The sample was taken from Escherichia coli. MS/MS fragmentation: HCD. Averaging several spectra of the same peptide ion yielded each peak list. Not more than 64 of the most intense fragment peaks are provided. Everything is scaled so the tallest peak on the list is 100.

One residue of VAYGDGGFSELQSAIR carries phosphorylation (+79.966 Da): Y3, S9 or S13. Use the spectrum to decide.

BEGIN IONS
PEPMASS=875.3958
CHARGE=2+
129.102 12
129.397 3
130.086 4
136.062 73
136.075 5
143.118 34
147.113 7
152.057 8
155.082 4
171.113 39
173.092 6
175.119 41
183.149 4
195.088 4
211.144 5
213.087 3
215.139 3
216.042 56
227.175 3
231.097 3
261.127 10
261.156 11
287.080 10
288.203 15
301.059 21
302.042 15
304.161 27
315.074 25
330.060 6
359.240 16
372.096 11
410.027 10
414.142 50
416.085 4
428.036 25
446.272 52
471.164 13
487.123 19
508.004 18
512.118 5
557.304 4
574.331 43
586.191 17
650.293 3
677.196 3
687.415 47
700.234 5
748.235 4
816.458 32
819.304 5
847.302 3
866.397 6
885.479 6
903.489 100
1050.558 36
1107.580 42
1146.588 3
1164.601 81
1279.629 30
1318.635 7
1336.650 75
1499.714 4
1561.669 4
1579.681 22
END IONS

y8 at 903.489, y11 at 1164.601 and y13 at 1336.650 will fit Y3 but will not fit S9. The observation of y8 at 903.489, y11 at 1164.601 and y13 at 1336.650 is consistent with Y3 and inconsistent with S13. The site is Y3: VAY[Phospho]GDGGFSELQSAIR.

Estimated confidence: 99%
Fragment matches: 903.49 y8; 1164.60 y11; 1336.65 y13; 216.04 imm(Y(ph)); 446.27 y4; 414.14 b3; 687.42 y6; 574.33 y5; 1107.58 y10; 175.12 y1; 171.11 b2; 1050.56 y9; 143.12 a2; 816.46 y7; 1279.63 y12; 315.07 internal AY[Phospho]; 1579.68 y14; 301.06 internal Y[Phospho]G; 487.12 internal AY[Phospho]GD; 586.19 b5; 359.24 y3; 288.20 y2; 471.16 b4; 372.10 internal AY[Phospho]G; 287.08 internal AY[Phospho]-CO; 1318.64 y13-H2O; 885.48 y8-H2O; 866.40 precursor-H2O^2; 136.08 imm(Y); 819.30 a8; 700.23 b7; 416.09 internal Y[Phospho]GD; 1561.67 y14-H2O; 557.30 y5-NH3; 1146.59 y11-H2O; 847.30 b8